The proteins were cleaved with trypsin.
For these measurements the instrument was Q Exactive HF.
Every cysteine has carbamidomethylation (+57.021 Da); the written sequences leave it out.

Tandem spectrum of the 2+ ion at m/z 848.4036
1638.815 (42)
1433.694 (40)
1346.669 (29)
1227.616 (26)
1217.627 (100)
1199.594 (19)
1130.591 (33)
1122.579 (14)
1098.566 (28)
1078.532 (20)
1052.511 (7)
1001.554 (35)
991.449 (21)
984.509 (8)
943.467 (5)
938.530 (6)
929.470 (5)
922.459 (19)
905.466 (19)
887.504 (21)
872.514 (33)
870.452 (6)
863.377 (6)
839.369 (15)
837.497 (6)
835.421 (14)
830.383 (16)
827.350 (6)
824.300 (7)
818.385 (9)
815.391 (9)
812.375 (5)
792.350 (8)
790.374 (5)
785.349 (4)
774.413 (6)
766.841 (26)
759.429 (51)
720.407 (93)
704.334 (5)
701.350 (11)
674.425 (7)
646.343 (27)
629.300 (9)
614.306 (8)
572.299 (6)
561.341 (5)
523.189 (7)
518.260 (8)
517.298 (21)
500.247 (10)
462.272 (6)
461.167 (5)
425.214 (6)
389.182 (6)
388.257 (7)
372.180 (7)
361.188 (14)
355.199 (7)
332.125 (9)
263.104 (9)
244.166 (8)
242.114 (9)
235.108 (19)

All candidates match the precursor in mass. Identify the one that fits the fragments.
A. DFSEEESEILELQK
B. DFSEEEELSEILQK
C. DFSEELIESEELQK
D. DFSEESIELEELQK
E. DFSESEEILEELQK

E, that is, DFSESEEILEELQK. Counting the matched b and y ions gives 8 for A, 5 for B, 7 for C, 9 for D and 12 for E.

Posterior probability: 99%
Fragment matches: 388.257 = y3 | 517.298 = y4 | 646.343 = y5 | 759.429 = y6 | 872.514 = y7 | 1001.554 = y8 | 1130.591 = y9 | 1217.627 = y10 | 1346.669 = y11 | 1433.694 = y12 | 263.104 = b2 | 824.300 = b7 | 332.125 = b3-H2O | 461.167 = b4-H2O | 235.108 = a2 | 372.180 = internal EEI